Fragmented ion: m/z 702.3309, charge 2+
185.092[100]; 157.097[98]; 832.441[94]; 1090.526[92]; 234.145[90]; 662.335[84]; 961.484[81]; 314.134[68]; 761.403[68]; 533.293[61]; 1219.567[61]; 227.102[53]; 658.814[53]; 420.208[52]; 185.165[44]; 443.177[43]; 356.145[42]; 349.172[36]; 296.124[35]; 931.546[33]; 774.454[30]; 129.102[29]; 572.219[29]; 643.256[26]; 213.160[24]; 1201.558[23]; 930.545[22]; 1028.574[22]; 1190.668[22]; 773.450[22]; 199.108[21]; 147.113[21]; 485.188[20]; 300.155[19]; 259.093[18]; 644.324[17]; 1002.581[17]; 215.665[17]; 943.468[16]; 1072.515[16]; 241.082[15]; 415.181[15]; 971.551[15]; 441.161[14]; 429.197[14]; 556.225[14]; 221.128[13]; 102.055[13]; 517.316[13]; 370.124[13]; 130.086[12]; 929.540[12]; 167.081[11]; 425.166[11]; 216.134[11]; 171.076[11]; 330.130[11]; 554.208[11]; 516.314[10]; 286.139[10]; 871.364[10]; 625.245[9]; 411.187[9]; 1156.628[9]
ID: SPEEEAVELADSK
Chance of being right: 0.99
Chemical formula: C58H94N14O26; Monoisotopic mass: 1402.6464 Da; Precursor error: +0.6 ppm; Matched intensity: 81%; Cleavages seen: 12 of 12; Observed mass: 1402.647 Da; Order not fixed by the main ion series: none
Fragment assignments: 147.113 is y1, 234.145 is y2, 349.172 is y3, 420.208 is y4, 533.293 is y5, 662.335 is y6, 761.403 is y7, 832.441 is y8, 961.484 is y9, 1090.526 is y10, 1219.567 is y11, 658.814 is y12 2+, 185.092 is b2, 314.134 is b3, 443.177 is b4, 572.219 is b5, 643.256 is b6, 871.364 is b8, 129.102 is y1-H2O, 130.086 is y1-NH3, 216.134 is y2-H2O, 644.324 is y6-H2O, 943.468 is y9-H2O, 1072.515 is y10-H2O, 1201.558 is y11-H2O, 167.081 is b2-H2O, 296.124 is b3-H2O, 425.166 is b4-H2O, 554.208 is b5-H2O, 625.245 is b6-H2O, 157.097 is a2, 286.139 is a3, 415.181 is a4, 199.108 is int. PE-CO, 227.102 is int. PE, 241.082 is int. EE-H2O, 259.093 is int. EE, 300.155 is int. EAV, 330.130 is int. EEA, 356.145 is int. PEE, 429.197 is int. EEAV, 485.188 is int. PEEE, 556.225 is int. PEEEA, 102.055 is Imm-E

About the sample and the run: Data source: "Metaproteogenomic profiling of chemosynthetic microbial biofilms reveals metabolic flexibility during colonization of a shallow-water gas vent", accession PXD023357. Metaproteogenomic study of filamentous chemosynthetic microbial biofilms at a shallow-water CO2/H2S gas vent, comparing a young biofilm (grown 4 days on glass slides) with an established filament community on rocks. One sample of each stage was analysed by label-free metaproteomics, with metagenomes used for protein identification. Sample conditions: organism: microbial mat metagenome (Epsilon- and Gammaproteobacteria); material: filamentous microbial biofilm; setting: shallow-water marine gas vent, about 3 m depth; extract: total protein, Laemmli buffer and urea, in-gel trypsin digest; method: label-free nanoLC-MS/MS, C18, Q Exactive HF, data-dependent acquisition. Digest: trypsin.